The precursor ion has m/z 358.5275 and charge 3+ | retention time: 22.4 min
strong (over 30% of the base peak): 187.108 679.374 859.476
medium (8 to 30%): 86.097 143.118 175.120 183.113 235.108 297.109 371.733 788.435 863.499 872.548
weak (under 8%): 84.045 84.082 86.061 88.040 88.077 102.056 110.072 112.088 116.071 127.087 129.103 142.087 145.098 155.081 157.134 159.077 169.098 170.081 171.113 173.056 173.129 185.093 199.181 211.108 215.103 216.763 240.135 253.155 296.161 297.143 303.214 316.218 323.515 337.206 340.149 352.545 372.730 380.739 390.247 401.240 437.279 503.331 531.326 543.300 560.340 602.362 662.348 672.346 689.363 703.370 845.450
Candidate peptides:
* EVGDAAEVKR 0.90
Modifications: none
Theoretical neutral mass: 1072.5513 Da
Cleavages seen: 7 of 9
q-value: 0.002
Observed mass: 1072.561 Da
Order taken from the database: E1-V2, E7-V8
Peak annotations: 175.120 [y(1) +R], 303.214 [y(2) +K], 531.326 [y(4) +EV], 602.362 [y(5) +A], 337.206 [y(6)(2+) +A], 788.435 [y(7) +D], 845.450 [y(8) +G], 211.108 [b(2)-H2O], 102.056 [a(1)], 84.045 [E-H2O immonium], 84.082 [K-NH3 immonium], 88.040 [D immonium], 112.088 [R-NH3 immonium]

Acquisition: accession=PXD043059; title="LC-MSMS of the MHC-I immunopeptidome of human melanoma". Source species: Homo sapiens. Experimental condition: extract: MHC class I immunoprecipitated peptides. The peptides went into the measurement without being digested by a protease. Acquisition was done on orbitrap.